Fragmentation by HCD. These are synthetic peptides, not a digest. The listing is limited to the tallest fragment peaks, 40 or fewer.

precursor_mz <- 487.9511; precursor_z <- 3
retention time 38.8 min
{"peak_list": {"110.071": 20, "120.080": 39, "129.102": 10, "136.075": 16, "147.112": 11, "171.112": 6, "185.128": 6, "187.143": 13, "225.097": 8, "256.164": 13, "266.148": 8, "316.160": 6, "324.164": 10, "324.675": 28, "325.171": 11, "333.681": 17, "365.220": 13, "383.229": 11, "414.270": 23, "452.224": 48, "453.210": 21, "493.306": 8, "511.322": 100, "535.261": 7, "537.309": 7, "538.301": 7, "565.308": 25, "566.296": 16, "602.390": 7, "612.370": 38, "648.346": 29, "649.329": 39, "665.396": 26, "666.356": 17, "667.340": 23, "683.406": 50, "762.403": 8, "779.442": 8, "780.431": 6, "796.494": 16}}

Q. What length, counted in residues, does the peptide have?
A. Its length is 14 residues.

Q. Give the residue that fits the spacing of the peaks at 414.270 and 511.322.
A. With a residue mass of 97.053, proline (P) matches the gap of 97.052.

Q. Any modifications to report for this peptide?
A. No, none.

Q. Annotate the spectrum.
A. {"147.112": "y1 +K", "414.270": "y4 +PAV", "511.322": "y5 +P", "256.164": "y5^2", "612.370": "y6 +T", "683.406": "y7 +A", "796.494": "y8 +I", "225.097": "b2 +HS", "324.164": "b3 +V", "452.224": "b4 +Q", "565.308": "b5 +I", "666.356": "b6 +T", "333.681": "b6^2", "779.442": "b7 +I", "129.102": "y1-H2O", "665.396": "y7-H2O", "648.346": "b6-H2O", "649.329": "b6-NH3", "324.675": "b6-H2O^2", "325.171": "b6-NH3^2", "537.309": "a5", "171.112": "internal AV", "185.128": "internal IA", "266.148": "internal PPA", "365.220": "internal PPAV", "383.229": "internal IATP", "110.071": "immonium H"}

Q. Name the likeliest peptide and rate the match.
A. HSVQITIATPPAVK
Certainty: 0.99

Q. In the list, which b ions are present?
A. b2, b3, b4, b5, b6 and b7.

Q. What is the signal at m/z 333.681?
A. m/z 333.681 is b6^2: the first 6 residues (HSVQIT), charge 2+.

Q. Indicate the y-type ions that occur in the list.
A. y1, y4, y5, y6, y7 and y8.

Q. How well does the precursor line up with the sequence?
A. The m/z calculates to 487.9523, so the error is -2.5 ppm.